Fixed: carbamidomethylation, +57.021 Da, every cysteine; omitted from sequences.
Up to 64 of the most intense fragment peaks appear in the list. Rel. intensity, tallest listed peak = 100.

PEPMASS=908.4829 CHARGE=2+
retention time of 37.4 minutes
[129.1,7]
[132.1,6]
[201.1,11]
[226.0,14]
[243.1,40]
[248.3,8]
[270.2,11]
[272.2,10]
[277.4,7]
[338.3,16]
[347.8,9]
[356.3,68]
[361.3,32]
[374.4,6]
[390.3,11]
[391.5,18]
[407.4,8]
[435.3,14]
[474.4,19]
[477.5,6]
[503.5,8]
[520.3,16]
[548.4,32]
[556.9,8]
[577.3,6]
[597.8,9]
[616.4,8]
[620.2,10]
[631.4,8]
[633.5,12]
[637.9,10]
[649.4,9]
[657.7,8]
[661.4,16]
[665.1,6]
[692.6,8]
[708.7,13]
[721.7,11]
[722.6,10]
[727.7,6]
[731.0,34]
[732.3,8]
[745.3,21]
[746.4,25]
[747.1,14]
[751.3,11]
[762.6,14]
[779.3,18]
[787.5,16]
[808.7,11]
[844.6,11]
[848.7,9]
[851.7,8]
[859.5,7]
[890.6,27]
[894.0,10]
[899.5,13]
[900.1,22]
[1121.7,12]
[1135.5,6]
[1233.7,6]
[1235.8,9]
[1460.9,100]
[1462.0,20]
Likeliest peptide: NKLPQNTSVLTSGDVSR, almost certain, 99%
PTMs: none; Theoretical neutral mass: 1814.9486 Da; Mass error: +1.4 ppm; Intensity explained: 46%; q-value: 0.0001; Stretches of unproven order: P4-Q5, T7-L10, S12-D14, V15-R17
Matched peaks: 361.3 (y3) | 620.2 (y6) | 1121.7 (y11) | 1235.8 (y12) | 1460.9 (y14) | 731.0 (y14(2+)) | 787.5 (y15(2+)) | 851.7 (y16(2+)) | 243.1 (b2) | 356.3 (b3) | 548.4 (b10(2+)) | 338.3 (b3-H2O) | 435.3 (b4-H2O) | 779.3 (b7-NH3) | 899.5 (p-H2O(2+)) | 1462.0 (y14+i)

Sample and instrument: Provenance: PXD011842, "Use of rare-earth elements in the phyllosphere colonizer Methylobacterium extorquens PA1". Sampled organism(s): Methylorubrum extorquens PA1. The sample: strain: PA1; material: bacterial cells. Cleaved with trypsin. The mass spectrometer used was Orbitrap Fusion, with HCD as the fragmentation method. Fragment m/z values are accurate only to about 0.5.